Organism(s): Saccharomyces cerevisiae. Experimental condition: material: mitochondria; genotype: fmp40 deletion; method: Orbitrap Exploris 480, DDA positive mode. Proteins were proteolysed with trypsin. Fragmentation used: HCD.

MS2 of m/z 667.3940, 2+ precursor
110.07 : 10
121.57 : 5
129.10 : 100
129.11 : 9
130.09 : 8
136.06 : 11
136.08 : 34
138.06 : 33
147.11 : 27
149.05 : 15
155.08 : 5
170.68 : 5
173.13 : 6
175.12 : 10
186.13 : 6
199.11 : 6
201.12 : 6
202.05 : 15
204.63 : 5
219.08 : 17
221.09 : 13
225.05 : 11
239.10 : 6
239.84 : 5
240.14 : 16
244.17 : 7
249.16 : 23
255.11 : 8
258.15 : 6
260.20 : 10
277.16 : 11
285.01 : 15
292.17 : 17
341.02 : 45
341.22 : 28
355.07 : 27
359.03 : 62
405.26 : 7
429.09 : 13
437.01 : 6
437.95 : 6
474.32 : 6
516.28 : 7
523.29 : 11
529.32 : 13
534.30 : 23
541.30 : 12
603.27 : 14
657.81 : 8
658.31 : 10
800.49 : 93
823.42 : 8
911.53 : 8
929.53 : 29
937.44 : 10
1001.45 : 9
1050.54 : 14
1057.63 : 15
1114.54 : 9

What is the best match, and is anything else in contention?
IYKEPASATLIK
Confidence: almost certain
Also possible: none close

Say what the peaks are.
- 129.10: y1-H2O
- 130.09: y1-NH3
- 136.08: imm Y
- 147.11: y1
- 249.16: a2
- 260.20: y2
- 277.16: b2
- 405.26: b3
- 516.28: b4-H2O
- 529.32: y10²⁺
- 534.30: b4
- 541.30: int PASATL
- 800.49: y8
- 911.53: y9-H2O
- 929.53: y9
- 1057.63: y10

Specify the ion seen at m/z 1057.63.
At m/z 1057.63 the ion is y10, which denotes the last 10 residues (KEPASATLIK), charge 1+.

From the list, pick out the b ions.
b2, b3 and b4.